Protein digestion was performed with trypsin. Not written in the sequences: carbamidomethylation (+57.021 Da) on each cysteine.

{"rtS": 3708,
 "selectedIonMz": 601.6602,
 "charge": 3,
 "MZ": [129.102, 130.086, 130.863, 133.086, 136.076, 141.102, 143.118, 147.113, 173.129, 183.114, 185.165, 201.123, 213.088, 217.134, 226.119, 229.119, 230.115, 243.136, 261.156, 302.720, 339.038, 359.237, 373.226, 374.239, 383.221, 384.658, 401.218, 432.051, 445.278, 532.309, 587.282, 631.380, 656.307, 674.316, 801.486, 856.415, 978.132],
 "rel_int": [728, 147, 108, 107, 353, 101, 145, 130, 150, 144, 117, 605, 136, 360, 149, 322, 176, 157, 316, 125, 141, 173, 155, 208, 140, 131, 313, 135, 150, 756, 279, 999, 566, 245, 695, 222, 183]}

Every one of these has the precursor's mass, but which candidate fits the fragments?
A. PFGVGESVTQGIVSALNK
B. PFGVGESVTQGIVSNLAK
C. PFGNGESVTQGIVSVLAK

A, that is, PFGVGESVTQGIVSALNK.

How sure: 99%
Peaks accounted for:
| m/z | ion |
|---|---|
| 129.102 | y1-H2O |
| 130.086 | y1-NH3 |
| 147.113 | y1 |
| 173.129 | int. VT-CO |
| 183.114 | int. VT-H2O |
| 201.123 | int. VT |
| 217.134 | a2 |
| 230.115 | int. TQ |
| 261.156 | y2 |
| 373.226 | a4 |
| 374.239 | y3 |
| 401.218 | b4 |
| 445.278 | y4 |
| 532.309 | y5 |
| 587.282 | b6 |
| 631.380 | y6 |
| 656.307 | b7-H2O |
| 674.316 | b7 |
| 801.486 | y8 |
| 856.415 | b9-H2O |